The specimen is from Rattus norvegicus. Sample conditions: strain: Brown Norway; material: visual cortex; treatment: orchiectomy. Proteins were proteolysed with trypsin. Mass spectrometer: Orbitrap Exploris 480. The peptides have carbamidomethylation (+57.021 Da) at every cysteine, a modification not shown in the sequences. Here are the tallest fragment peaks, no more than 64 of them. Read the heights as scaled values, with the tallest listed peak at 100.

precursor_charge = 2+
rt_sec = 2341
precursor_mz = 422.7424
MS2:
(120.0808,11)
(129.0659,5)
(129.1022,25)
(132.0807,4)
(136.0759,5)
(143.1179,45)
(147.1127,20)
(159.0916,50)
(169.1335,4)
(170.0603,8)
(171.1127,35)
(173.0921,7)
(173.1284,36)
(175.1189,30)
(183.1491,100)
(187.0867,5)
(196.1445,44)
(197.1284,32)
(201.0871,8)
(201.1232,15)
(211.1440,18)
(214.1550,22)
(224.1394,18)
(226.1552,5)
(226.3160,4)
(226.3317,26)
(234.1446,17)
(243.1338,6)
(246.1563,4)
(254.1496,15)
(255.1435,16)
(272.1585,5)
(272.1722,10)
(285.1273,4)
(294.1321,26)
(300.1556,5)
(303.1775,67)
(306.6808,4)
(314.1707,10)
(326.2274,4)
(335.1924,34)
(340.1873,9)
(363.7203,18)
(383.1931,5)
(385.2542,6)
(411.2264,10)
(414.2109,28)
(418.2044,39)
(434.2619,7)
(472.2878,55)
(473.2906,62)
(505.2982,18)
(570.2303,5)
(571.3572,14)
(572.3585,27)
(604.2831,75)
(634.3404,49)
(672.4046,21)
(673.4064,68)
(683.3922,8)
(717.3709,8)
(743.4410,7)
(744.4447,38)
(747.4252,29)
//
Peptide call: IPEGLTSK, probability 0.98
Modified residues: none
Error: +0.1 ppm
Share of listed intensity explained: 21%
Cleavages seen: 5 of 7
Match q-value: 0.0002
Protein: Zinc finger FYVE domain-containing protein 16 (Zfyve16, D4ADF6)
Taxon: Rattus norvegicus
Residues the ladder does not order: I1-P2, G4-L5
Explained peaks: 129.10 y1-H2O | 147.11 y1 | 183.15 a2 | 211.14 b2 | 234.14 y2 | 335.19 y3 | 340.19 b3 | 505.30 y5 | 634.34 y6
Likely interfering peptide: QLWDGAR [z=2] - 175.12 y1 | 246.16 y2 | 303.18 y3 | 418.20 y4 | 604.28 y5 | 717.37 y6